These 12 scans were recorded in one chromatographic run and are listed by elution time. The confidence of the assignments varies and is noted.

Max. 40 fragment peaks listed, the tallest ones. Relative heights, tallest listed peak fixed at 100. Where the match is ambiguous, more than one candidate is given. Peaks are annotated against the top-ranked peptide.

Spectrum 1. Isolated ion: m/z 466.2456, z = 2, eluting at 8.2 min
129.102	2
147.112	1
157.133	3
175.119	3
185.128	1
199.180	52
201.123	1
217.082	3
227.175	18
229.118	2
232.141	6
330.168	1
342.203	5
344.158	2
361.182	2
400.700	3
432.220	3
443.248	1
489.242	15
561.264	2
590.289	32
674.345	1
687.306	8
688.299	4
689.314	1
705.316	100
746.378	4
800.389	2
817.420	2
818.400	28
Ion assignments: 175.119 [y1] | 232.141 [y2] | 361.182 [y3] | 432.220 [y4] | 489.242 [y5] | 590.289 [y6] | 705.316 [y7] | 818.400 [y8] | 227.175 [b2] | 342.203 [b3] | 443.248 [b4] | 344.158 [y3-17] | 687.306 [y7-18] | 800.389 [y8-18] | 400.700 [y8-18(2+)] | 199.180 [a2] | 201.123 [internal-LD-28] | 217.082 [internal-DT] | 229.118 [internal-LD] | 330.168 [internal-LDT]
Interpretation: ILDTGAEGR [0.99]

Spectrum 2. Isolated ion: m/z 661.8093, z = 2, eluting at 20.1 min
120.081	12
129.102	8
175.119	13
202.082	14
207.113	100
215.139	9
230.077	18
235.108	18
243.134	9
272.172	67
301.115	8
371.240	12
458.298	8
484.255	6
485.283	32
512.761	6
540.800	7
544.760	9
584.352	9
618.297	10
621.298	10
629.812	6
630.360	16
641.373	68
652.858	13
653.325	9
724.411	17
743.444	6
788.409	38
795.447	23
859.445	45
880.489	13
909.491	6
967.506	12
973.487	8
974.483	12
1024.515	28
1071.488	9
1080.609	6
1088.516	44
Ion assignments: 175.119 [y1] | 272.172 [y2] | 371.240 [y3] | 485.283 [y4] | 584.352 [y5] | 641.373 [y6] | 788.409 [y7] | 859.445 [y8] | 1088.516 [y10] | 544.760 [y10(2+)] | 618.297 [y11(2+)] | 235.108 [b2] | 724.411 [y7-64] | 795.447 [y8-64] | 1024.515 [y10-64] | 1071.488 [y10-17] | 512.761 [y10-64(2+)] | 207.113 [a2] | 629.812 [p-64(2+)] | 202.082 [internal-NN(deam)-28] | 230.077 [internal-NN(deam)] | 301.115 [internal-NN(deam)A] | 120.081 [immonium F]
Interpretation: SFNN(deam)AM(ox)GVNVPR [0.55]; else SFN(deam)NAM(ox)GVNVPR [0.40]

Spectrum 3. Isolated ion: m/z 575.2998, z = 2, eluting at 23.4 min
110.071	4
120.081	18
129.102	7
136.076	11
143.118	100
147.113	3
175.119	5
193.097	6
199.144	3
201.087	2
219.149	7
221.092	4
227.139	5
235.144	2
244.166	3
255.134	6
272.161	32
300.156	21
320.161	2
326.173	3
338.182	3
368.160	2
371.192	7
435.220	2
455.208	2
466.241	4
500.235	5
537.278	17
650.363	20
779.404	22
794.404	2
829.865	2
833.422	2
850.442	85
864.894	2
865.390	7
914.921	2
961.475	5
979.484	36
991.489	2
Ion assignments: 175.119 [y1] | 338.182 [y2] | 466.241 [y3] | 537.278 [y4] | 650.363 [y5] | 779.404 [y6] | 850.442 [y7] | 979.484 [y8] | 300.156 [b2] | 371.192 [b3] | 500.235 [b4] | 833.422 [y7-17] | 961.475 [y8-18] | 794.404 [b7-18] | 143.118 [a1] | 272.161 [a2] | 201.087 [internal-EA] | 136.076 [immonium Y]
Interpretation: (cam)-LEAEIAQYR [0.80]

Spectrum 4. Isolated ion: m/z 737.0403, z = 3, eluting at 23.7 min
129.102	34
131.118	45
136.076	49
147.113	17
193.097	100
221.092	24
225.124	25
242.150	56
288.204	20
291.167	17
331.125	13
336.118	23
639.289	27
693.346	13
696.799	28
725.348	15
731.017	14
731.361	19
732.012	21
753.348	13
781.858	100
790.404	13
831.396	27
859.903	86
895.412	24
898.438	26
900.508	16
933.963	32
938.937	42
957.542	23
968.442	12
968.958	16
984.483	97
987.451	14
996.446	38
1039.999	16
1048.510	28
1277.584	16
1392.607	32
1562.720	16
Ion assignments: 147.113 [y1] | 900.508 [y8] | 790.404 [y13(2+)] | 898.438 [y15(2+)] | 933.963 [y16(2+)] | 984.483 [y17(2+)] | 1048.510 [y18(2+)] | 242.150 [b2] | 129.102 [y1-18] | 1039.999 [y18-17(2+)] | 225.124 [b2-17] | 731.361 [p-17(3+)] | 136.076 [immonium Y]
Interpretation: LQTATDESYK(cam)DPTNIQLSK [0.10]; else LQTATDE(cam)SYKDPTNIQLSK [0.10]; else LQTATDESYKD(cam)PTNIQLSK [0.10]

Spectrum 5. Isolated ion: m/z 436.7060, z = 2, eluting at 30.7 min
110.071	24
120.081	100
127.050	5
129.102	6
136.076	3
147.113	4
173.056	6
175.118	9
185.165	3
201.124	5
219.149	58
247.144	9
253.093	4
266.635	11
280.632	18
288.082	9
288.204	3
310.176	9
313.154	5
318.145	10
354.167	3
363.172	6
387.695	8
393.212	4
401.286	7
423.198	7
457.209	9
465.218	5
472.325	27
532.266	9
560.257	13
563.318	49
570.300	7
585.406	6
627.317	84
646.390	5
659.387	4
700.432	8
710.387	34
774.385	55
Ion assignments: none
Interpretation: no peptide assigned

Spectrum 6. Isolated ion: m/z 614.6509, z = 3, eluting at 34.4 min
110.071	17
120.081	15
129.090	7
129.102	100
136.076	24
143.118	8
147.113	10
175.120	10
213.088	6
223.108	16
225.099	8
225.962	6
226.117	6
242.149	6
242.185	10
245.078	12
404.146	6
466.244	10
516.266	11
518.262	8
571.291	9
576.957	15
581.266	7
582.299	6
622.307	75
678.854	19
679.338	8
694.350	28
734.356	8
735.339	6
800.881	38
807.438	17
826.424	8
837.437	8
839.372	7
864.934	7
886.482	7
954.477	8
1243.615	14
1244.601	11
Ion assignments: 175.120 [y1] | 466.244 [y3] | 581.266 [y4] | 694.350 [y5] | 807.438 [y6] | 516.266 [y8(2+)] | 1243.615 [y10] | 622.307 [y10(2+)] | 678.854 [y11(2+)] | 800.881 [y13(2+)] | 864.934 [y14(2+)] | 576.957 [y14(3+)] | 242.185 [b2] | 518.262 [b9(2+)] | 734.356 [y12-18(2+)] | 213.088 [internal-PD] | 225.099 [internal-SH] | 245.078 [internal-N(deam)E] | 110.071 [immonium H] | 136.076 [immonium Y]
Interpretation: LKN(deam)EIPDSHILDQYR [0.95]

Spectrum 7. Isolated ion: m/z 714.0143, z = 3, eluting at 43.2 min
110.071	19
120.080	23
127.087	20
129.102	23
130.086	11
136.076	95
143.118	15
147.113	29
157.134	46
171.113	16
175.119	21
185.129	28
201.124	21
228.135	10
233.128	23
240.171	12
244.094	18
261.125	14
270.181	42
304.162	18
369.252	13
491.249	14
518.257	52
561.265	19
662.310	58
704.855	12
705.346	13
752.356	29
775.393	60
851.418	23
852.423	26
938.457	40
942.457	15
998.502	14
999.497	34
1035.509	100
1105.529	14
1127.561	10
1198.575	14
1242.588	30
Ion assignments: 175.119 [y1] | 304.162 [y2] | 561.265 [y4] | 662.310 [y5] | 775.393 [y6] | 938.457 [y7] | 1035.509 [y8] | 518.257 [y8(2+)] | 1198.575 [y9] | 171.113 [b2] | 270.181 [b3] | 369.252 [b4] | 942.457 [b10] | 143.118 [a2] | 228.135 [internal-VQ] | 233.128 [internal-YP-28] | 261.125 [internal-YP] | 136.076 [immonium Y]
Interpretation: GLVVQGSN(deam)GEYPYLTQEER [0.85]

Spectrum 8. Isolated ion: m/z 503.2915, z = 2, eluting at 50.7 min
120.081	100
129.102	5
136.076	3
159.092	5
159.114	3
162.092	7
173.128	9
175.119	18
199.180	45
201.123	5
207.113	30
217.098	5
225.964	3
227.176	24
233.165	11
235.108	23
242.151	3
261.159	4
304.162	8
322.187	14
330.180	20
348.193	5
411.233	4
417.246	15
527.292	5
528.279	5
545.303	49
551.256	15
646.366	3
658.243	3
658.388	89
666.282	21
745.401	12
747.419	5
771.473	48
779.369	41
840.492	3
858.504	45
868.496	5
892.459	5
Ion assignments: 175.119 [y1] | 304.162 [y2] | 417.246 [y3] | 545.303 [y4] | 658.388 [y5] | 771.473 [y6] | 858.504 [y7] | 235.108 [b2] | 348.193 [b3] | 527.292 [y4-18] | 528.279 [y4-17] | 840.492 [y7-18] | 217.098 [b2-18] | 330.180 [b3-18] | 207.113 [a2] | 173.128 [internal-SI-28] | 199.180 [internal-IL-28] | 201.123 [internal-SI] | 227.176 [internal-IL] | 242.151 [internal-LQ] | 120.081 [immonium F]
Interpretation: FSILQLER [0.99]

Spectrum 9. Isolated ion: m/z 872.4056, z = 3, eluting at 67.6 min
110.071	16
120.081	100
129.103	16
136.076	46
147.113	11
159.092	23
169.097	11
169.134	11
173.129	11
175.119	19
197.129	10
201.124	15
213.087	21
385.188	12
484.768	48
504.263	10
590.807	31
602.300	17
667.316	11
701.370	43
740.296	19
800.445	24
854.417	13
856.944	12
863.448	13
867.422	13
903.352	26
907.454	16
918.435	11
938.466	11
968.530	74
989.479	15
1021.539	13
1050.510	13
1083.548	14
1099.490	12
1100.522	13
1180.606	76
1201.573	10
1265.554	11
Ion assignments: 175.119 [y1] | 602.300 [y5] | 701.370 [y6] | 800.445 [y7] | 968.530 [y9] | 484.768 [y9(2+)] | 1083.548 [y10] | 1180.606 [y11] | 590.807 [y11(2+)] | 740.296 [b6] | 903.352 [b7] | 169.097 [internal-PA] | 169.134 [internal-PV-28] | 197.129 [internal-PV] | 213.087 [internal-PD] | 385.188 [internal-PVMG] | 120.081 [immonium F] | 136.076 [immonium Y]
Interpretation: DSQYM(ox)VYPVMGFPDPAVVNNAQR picked at isotope +1 [0.90]

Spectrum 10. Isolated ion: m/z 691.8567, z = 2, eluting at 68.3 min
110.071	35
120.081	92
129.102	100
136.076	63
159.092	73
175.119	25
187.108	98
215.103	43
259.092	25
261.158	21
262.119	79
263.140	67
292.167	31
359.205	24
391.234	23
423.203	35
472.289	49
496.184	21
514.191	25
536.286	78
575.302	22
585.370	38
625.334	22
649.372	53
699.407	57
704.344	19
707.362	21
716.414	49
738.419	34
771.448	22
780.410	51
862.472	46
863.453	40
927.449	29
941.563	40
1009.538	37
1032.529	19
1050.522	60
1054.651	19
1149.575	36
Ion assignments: 263.140 [y2] | 391.234 [y3] | 625.334 [y5] | 738.419 [y6] | 259.092 [b2] | 536.286 [y4-18] | 514.191 [b4-18] | 120.081 [immonium F] | 136.076 [immonium Y] | 159.092 [immonium W]
Interpretation: EEWSIIAYKPF [0.80]

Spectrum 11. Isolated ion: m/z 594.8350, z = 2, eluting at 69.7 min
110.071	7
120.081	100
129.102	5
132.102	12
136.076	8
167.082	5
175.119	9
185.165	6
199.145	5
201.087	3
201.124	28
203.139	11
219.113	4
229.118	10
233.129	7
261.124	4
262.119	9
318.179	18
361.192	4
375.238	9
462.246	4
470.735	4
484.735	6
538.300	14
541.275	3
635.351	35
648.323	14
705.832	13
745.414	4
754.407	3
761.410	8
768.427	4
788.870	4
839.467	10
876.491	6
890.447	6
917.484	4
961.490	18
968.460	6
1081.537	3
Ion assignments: 132.102 [y1] | 203.139 [y2] | 768.427 [b7] | 839.467 [b8] | 185.165 [a2] | 120.081 [immonium F]
Interpretation: VIQQLEGAFAL [0.70]

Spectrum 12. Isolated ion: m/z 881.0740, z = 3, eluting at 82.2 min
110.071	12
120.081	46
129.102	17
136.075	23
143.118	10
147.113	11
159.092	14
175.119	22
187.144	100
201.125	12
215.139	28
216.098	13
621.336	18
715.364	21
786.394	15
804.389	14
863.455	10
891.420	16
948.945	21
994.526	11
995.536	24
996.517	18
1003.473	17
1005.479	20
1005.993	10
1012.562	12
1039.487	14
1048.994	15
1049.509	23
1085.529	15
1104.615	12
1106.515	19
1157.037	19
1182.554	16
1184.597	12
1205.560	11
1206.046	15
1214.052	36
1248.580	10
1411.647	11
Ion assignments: 175.119 [y1] | 621.336 [y5] | 1248.580 [y10] | 1411.647 [y11] | 891.420 [y14(2+)] | 948.945 [y15(2+)] | 1005.479 [y16(2+)] | 1048.994 [y17(2+)] | 1106.515 [y18(2+)] | 1157.037 [y19(2+)] | 1214.052 [y20(2+)] | 215.139 [b2] | 1205.560 [y20-17(2+)] | 187.144 [a2] | 201.125 [internal-SL] | 216.098 [internal-NT] | 110.071 [immonium H] | 120.081 [immonium F] | 136.075 [immonium Y] | 159.092 [immonium W]
Interpretation: TLNTDSLDWALYDHLM(ox)DFLADR [0.90]

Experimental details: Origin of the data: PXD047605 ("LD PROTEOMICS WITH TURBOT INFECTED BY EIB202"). Sample species: Scophthalmus maximus. The sample was digested using trypsin. Instrument: Q Exactive HF (fragmentation by HCD).